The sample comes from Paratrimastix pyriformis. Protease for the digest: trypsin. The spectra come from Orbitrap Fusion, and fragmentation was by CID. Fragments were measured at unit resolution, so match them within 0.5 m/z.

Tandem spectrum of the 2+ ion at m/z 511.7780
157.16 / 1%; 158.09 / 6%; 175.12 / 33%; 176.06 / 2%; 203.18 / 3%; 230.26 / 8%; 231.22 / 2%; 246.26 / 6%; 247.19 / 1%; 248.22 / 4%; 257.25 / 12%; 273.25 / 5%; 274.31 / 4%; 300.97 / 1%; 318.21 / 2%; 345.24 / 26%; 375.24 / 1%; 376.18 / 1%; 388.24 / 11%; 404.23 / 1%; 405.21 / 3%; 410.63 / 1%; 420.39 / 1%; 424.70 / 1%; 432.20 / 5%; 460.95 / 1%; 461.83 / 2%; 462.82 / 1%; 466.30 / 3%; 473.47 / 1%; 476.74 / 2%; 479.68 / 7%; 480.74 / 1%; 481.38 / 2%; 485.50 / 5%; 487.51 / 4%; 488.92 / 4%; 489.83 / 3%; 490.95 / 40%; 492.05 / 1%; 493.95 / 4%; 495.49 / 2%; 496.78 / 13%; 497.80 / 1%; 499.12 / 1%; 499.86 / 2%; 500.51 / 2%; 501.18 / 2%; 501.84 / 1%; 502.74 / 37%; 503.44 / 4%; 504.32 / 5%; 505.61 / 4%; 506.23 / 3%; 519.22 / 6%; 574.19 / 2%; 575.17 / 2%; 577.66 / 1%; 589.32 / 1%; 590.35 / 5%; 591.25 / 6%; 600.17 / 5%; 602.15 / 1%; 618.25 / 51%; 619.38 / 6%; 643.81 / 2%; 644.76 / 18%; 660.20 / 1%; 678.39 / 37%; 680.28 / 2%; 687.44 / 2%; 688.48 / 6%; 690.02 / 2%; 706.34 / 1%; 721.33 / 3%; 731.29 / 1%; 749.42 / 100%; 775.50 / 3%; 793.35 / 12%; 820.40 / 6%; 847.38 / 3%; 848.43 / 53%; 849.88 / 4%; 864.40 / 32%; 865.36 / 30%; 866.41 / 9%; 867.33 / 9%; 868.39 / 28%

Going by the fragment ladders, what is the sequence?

Neutral mass 1021.541 Da (precursor m/z 511.7780, 2+).

y ions in order from the C-terminus, measured from water plus a proton (19.018):
y1 175.12: +156.10 = R
y3 405.21: +230.09 = a gap (could be D + D, or E + T, or M + V, in either order)
y4 504.32: +99.11 = V
y5 591.25: +86.93 = S
y6 678.39: +87.14 = S
Gap between the last y ion and the whole peptide (MH+): 344.16 = D with the terminal +229.16

b series (read from the N-terminus; start 1.007, a proton):
b1 345.24: +344.23 = D with the terminal +229.16
b2 432.20: +86.96 = S
b3 519.22: +87.02 = S
b4 618.25: +99.03 = V
b5 749.42: +131.17 = M
b6 848.43: +99.01 = V
Gap between the last b ion and the whole peptide (MH+, less water): 156.11 = R

The match is [TMT6plex]-DSSVMVR (calculated mass 1021.543 Da).

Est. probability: 99%
Labelled peaks: 175.12 [y1], 405.21 [y3], 504.32 [y4], 591.25 [y5], 678.39 [y6], 345.24 [b1], 432.20 [b2], 519.22 [b3], 618.25 [b4], 749.42 [b5], 848.43 [b6], 158.09 [y1-NH3], 257.25 [y2-NH3], 388.24 [y3-NH3], 590.35 [a4], 721.33 [a5], 820.40 [a6], 502.74 [p-H2O^2], 619.38 [b4 13C]